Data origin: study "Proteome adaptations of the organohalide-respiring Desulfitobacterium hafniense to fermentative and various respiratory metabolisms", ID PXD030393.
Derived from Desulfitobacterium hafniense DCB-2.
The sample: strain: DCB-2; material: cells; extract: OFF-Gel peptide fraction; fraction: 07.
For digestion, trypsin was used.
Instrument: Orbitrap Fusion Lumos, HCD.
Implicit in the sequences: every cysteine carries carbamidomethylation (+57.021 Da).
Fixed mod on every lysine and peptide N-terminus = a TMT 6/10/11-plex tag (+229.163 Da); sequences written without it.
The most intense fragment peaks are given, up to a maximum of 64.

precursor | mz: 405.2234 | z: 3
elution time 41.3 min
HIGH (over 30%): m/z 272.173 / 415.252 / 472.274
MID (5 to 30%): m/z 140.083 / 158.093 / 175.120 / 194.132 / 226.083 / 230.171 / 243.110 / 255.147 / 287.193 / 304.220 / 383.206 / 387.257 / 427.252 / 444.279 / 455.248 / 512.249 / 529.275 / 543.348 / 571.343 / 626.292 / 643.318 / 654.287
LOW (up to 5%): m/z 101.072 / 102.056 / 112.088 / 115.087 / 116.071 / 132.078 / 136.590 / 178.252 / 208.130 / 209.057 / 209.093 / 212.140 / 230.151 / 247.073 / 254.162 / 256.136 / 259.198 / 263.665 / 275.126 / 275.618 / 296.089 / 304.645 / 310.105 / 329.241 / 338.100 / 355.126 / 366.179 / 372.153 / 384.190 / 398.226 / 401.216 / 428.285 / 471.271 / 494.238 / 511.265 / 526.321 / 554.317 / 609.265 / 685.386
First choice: GQGVNQEPR 0.99
Elemental formula: C47[13C]4H85N16[15N]O17 | Precursor error: +5.7 ppm | Share of listed intensity explained: 82% | Protein: Glycolate oxidase iron-sulfur subunit (Dhaf_4517, B8FWM0) | Protein positions: 325-333
Fragment ions:
101.072  immonium Q
102.056  immonium E
112.088  immonium R-NH3
136.590  y2 2+
158.093  y1-NH3
175.120  y1
230.171  tag ion
243.110  int(NQ)
254.162  y2-H2O
255.147  y2-NH3
256.136  y4-H2O 2+
259.198  a1
272.173  y2
287.193  b1
372.153  int(NQE)
383.206  y3-H2O
384.190  y3-NH3
387.257  a2
398.226  b2-NH3
401.216  y3
415.252  b2
444.279  a3
455.248  b3-NH3
472.274  b3
511.265  y4-H2O
512.249  y4-NH3
529.275  y4
543.348  a4
554.317  b4-NH3
571.343  b4
626.292  y5-NH3
643.318  y5
685.386  b5